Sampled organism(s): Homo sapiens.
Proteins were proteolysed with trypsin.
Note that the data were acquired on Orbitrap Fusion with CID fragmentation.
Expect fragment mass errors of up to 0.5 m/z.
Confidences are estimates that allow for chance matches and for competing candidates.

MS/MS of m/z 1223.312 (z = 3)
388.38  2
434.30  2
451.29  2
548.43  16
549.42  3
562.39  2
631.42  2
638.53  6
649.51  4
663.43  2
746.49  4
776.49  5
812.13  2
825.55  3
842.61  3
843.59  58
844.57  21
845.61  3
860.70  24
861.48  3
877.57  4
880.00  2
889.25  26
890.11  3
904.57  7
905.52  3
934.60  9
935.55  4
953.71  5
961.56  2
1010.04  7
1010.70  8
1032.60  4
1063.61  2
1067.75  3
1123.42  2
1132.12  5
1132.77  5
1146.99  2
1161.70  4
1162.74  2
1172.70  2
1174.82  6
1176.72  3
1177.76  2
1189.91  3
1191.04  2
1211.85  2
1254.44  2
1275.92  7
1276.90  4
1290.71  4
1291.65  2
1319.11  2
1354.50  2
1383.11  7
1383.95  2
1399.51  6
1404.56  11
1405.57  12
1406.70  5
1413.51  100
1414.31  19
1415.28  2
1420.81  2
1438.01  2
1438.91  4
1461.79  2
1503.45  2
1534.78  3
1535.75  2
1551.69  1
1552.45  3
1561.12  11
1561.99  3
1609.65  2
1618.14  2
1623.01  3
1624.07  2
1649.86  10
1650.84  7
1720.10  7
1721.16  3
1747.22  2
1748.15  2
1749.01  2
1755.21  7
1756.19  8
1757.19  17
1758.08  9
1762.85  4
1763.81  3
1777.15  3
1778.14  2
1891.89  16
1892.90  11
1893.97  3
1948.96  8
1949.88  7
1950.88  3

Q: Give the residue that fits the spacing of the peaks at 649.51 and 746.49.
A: A residue mass of 97.05, that of proline (P), matches the observed gap of 96.98.

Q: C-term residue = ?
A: Residue: lysine (K).

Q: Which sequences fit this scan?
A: (+304.21)-EQTLQGAEEDEDLEGPPSYK(+304.21)PPTPK(+304.21) (very strong, 99%)

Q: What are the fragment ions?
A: b1 434.30, y1 451.29, y2 548.43, y2 iso1 549.42, b2 562.39, y3-H2O 631.42, y6^2 638.53, y3 649.51, b3 663.43, y4 746.49, b4 776.49, y9^2 812.13, y5 843.59, y5 iso1 844.57, y10^2 860.70, y11^2 889.25, b5 904.57, b5 iso1 905.52, y12^2 953.71, b6 961.56, b7 1032.60, y14^2 1067.75, y15^2 1132.12, b8 1161.70, b8 iso1 1162.74, y16^2 1189.91, y17^2 1254.44, y6 1275.92, y6 iso1 1276.90, b9 1290.71, b9 iso1 1291.65, b20-H2O^2 1404.56, b10 1405.57, b10 iso1 1406.70, b20^2 1413.51, y7 1438.91, b21^2 1461.79, b11 1534.78, b11 iso1 1535.75, b23^2 1561.12, y24^2 1618.14, y9 1623.01, y9 iso1 1624.07, b12 1649.86, b12 iso1 1650.84, y10 1720.10, y10 iso1 1721.16, b13 1762.85, b13 iso1 1763.81, y11 1777.15, y11 iso1 1778.14, b14 1891.89, b14 iso1 1892.90, b15 1948.96, b15 iso1 1949.88

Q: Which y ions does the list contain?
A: y1, y2, y3, y4, y5, y6, y7, y9, y10, y11, y12, y14, y15, y16, y17 and y24.

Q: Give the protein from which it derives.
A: Nectin-2 (NECTIN2, Q92692), residues 388 to 412.